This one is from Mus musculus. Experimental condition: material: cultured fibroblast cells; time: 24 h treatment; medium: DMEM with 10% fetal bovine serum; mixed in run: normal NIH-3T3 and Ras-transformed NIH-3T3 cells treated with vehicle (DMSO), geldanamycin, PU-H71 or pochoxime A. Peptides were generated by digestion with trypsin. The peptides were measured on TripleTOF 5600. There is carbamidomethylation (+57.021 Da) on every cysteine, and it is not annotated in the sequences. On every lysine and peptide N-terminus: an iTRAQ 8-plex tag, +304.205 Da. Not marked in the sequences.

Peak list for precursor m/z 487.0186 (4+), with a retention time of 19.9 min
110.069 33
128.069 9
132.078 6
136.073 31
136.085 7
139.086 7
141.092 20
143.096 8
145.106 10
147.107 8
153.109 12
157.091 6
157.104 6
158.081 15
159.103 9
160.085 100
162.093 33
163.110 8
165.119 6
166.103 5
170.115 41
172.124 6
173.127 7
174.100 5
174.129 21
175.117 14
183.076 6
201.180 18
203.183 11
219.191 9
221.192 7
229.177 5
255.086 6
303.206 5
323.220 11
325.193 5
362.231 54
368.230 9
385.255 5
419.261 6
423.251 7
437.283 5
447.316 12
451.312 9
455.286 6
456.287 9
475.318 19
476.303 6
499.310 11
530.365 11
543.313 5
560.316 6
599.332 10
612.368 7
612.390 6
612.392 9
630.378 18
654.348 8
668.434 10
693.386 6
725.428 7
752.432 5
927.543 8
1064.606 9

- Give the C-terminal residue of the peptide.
  R = arginine.

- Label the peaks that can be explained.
  175.117 -> y1, 385.255 -> y3, 456.287 -> y4, 612.392 -> y5, 927.543 -> y8, 1064.606 -> y9, 654.348 -> y11^2, 362.231 -> b1, 475.318 -> b2, 752.432 -> b4, 368.230 -> y3-NH3, 447.316 -> a2, 110.069 -> imm H, 136.073 -> imm Y

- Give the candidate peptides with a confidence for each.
  GLYNEHTVDRAPLR [0.99]

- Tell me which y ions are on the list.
  y1, y3, y4, y5, y8, y9 and y11.